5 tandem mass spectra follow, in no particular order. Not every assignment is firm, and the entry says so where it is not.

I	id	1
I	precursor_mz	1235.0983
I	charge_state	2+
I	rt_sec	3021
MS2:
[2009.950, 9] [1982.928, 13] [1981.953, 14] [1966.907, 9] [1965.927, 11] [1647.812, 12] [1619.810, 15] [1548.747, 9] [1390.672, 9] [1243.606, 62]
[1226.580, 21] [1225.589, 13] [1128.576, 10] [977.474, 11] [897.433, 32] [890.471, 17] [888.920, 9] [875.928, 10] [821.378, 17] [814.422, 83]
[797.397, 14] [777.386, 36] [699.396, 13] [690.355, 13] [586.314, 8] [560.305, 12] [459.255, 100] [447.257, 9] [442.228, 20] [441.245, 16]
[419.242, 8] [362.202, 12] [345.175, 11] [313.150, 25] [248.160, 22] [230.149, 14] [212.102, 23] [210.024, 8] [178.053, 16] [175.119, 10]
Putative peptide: RINAMLDNSLDFTGVC[Carbamidomethyl]TTPNTK with an M+1 precursor
Conf.: 99%
Runners-up: none close
Peak assignments: y4 (459.255) | b7 (814.422) | b11 (1243.606) | internal-TPN (313.150) | internal-PN (212.102) | y2 (248.160) | b11-NH3 (1226.580) | y4-NH3 (442.228) | y7 (821.378) | y4-H2O (441.245) | a15 (1619.810) | a18 (1981.953) | y2-H2O (230.149) | b7-NH3 (797.397) | y11 (1225.589) | b6 (699.396) | y5 (560.305) | y3 (362.202) | b15 (1647.812) | y3-NH3 (345.175) | y9 (977.474) | b10 (1128.576) | b14 (1548.747) | b12 (1390.672) | b18 (2009.950) | b5 (586.314)

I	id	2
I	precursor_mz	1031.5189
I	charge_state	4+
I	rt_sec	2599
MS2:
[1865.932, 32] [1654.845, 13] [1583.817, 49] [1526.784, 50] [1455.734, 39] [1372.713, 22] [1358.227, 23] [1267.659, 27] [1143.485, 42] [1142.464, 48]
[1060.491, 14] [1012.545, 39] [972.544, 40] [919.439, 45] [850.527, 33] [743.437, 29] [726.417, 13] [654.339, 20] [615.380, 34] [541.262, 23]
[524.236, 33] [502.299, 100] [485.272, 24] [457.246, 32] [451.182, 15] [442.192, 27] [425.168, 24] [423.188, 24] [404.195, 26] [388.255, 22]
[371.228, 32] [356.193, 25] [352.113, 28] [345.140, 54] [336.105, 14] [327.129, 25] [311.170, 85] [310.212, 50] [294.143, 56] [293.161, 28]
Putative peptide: TENPVLM[Oxidation]GMSSQN[Deamidated]GQLRGPLKPNAGPGGGGTQTQQINQLK with an M+2 precursor
Conf.: 50%
Runners-up: TENPVLMGM[Oxidation]SSQNGQLRGPLKPNAGPGGGGTQTQQINQLK with an M+3 precursor (confidence 20%); TENPVLM[Oxidation]GMSSQNGQLRGPLKPNAGPGGGGTQTQQINQLK with an M+3 precursor (confidence 15%)
Peak assignments (best match): y4 (502.299) | internal-NPV (311.170) | b3 (345.140) | y15 (1526.784) | internal-PVL (310.212) | y16 (1583.817) | y8 (972.544) | y5 (615.380) | b5-NH3 (524.236) | internal-PVLM[Oxidation] (457.246) | y19 (1865.932) | y3-NH3 (371.228) | y6 (743.437) | b4 (442.192) | internal-QIN (356.193) | b3-H2O (327.129) | y4-NH3 (485.272) | b4-NH3 (425.168) | y27(2+) (1358.227) | b5 (541.262) | y3 (388.255) | y13 (1372.713) | b6 (654.339) | internal-M[Oxidation]GM (336.105) | y17 (1654.845) | y6-NH3 (726.417)

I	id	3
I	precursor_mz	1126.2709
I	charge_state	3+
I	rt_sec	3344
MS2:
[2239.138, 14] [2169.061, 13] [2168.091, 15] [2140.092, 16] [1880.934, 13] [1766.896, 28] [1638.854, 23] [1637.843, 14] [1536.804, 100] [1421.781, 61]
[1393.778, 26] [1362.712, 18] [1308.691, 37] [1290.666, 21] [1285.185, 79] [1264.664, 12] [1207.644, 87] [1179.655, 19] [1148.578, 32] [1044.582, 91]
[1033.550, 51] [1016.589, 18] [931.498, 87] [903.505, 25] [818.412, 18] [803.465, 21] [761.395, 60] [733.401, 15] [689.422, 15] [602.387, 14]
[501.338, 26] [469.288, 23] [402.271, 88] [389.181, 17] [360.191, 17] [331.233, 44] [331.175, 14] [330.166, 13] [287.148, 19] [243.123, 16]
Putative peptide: unknown

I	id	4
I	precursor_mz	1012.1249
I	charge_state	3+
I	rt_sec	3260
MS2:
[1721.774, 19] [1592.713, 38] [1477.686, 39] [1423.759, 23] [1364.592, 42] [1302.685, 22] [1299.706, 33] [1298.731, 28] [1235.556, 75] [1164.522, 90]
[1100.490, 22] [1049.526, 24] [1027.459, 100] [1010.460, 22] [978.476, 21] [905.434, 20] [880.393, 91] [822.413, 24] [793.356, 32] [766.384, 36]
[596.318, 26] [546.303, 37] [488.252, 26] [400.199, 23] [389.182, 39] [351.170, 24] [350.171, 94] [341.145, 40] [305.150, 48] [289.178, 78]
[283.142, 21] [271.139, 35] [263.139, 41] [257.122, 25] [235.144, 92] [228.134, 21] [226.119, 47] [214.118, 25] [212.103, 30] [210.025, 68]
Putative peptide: SVYVGNVDYGSTAQDLEAHFSSC[Carbamidomethyl]GSINR with an M+1 precursor
Conf.: 80%
Runners-up: SVYVGN[Deamidated]VDYGSTAQDLEAHFSSC[Carbamidomethyl]GSINR (confidence 10%)
Peak assignments (best match): y9 (1027.459) | b3 (350.171) | internal-VY-CO (235.144) | y8 (880.393) | y10 (1164.522) | y11 (1235.556) | y12 (1364.592) | internal-VY (263.139) | y13 (1477.686) | y14 (1592.713) | y5 (546.303) | internal-VGN (271.139) | y7 (793.356) | b5-H2O (488.252) | internal-NV (214.118) | y20(2+) (1100.490) | internal-IN (228.134)

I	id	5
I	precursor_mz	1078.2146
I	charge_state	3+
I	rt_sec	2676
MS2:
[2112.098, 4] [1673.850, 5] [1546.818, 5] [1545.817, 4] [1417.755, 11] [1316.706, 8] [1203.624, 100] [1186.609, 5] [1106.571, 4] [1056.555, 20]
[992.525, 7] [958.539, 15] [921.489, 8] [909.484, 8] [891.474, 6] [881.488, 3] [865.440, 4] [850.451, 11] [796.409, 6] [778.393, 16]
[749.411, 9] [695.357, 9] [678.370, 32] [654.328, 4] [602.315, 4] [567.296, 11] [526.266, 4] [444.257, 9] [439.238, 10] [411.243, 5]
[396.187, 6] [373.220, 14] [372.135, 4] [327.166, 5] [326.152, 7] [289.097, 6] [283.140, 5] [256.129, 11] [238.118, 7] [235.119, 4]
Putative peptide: VSSVSAC[Carbamidomethyl]QTLSPPMLQQTIPNAATAPHAPTR with an M+1 precursor
Conf.: 85%
Runners-up: none close
Peak assignments: y12 (1203.624) | y6 (678.370) | y20(2+) (1056.555) | y3 (373.220) | internal-PPMLQ (567.296) | b3-H2O (256.129) | y8 (850.451) | y14 (1417.755) | internal-PPML (439.238) | internal-PPMLQQ (695.357) | y4 (444.257) | y7 (749.411) | y9 (921.489) | y13 (1316.706) | internal-PPM (326.152) | y10 (992.525) | internal-C[Carbamidomethyl]Q (289.097) | y15 iso1 (1546.818) | internal-PNA (283.140) | y15 (1545.817) | y12(2+) (602.315) | y11 (1106.571) | y20 (2112.098) | internal-PH (235.119)

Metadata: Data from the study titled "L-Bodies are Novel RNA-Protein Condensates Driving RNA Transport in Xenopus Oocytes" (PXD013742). Sample species: Xenopus laevis. Digestion was done with trypsin. Recorded on Q Exactive.